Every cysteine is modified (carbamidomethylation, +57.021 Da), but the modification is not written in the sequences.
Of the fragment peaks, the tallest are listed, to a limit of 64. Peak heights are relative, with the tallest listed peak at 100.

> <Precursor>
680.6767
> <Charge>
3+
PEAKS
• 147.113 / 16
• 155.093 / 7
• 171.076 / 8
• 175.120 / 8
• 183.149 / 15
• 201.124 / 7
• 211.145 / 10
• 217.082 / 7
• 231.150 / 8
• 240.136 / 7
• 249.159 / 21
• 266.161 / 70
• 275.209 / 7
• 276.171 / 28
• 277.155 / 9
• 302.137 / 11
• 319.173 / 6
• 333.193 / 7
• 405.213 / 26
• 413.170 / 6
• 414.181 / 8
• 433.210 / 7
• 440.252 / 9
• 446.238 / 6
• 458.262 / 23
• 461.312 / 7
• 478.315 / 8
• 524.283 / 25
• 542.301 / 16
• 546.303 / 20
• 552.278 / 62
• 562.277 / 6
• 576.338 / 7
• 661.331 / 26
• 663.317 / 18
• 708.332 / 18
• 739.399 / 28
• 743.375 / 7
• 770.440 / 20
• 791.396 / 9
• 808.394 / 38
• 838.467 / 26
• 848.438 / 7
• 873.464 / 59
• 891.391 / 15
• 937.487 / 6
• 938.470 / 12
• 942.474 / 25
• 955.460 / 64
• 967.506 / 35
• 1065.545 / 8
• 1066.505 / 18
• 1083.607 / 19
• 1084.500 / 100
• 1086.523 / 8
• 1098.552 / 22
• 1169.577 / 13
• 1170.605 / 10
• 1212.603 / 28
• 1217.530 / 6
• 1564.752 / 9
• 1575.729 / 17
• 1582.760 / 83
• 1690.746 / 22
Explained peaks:
* 147.113 = y(1)
* 275.209 = y(2)
* 461.312 = y(4)
* 576.338 = y(5)
* 739.399 = y(6)
* 838.467 = y(7)
* 967.506 = y(8)
* 1098.552 = y(9)
* 1169.577 = y(10)
* 1582.760 = y(14)
* 217.082 = b(2)
* 458.262 = b(4)
* 743.375 = b(7)
* 942.474 = b(9)
* 1564.752 = y(14)-H2O
* 440.252 = b(4)-H2O
* 302.137 = int(DSV)
* 414.181 = int(PGMQ)
Suggested sequence: TDKLPGMQAMEVYDSVKK
Confidence: confident
Elemental formula: C88H146N22O29S2
Calculated monoisotopic mass: 2039.0067 Da
Cleavages seen: 12 of 17
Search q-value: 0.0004
Protein match: E1 ubiquitin-activating enzyme (NEMVEDRAFT_v1g129964, A7SSG6)
Residues: 626-643
Organism: Nematostella vectensis
Measured neutral mass: 2039.008 Da

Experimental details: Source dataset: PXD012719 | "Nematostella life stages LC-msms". Source species: Nematostella vectensis. Peptides were generated by digestion with trypsin. The instrument was Q Exactive. Processing: isotope clusters collapsed and converted to charge 1; other peaks left as measured.